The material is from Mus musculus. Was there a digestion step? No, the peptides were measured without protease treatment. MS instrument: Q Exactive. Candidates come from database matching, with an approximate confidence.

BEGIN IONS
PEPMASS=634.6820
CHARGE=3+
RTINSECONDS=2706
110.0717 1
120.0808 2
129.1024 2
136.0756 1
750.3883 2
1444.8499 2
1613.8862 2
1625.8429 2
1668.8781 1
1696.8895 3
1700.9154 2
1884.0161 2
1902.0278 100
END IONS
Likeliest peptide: (ac)-AASGEARRVLVYGGRGALG
Certainty: 0.60
Also possible: other (confidence 0.40)
Observed mass: 1901.024 Da
Assignments: y8 (750.3883) | y14 (1444.8499) | y16-NH3 (1613.8862) | y17-NH3 (1700.9154) | b16-NH3 (1625.8429) | b17-NH3 (1696.8895) | precursor (1902.0278) | immonium Y (136.0756)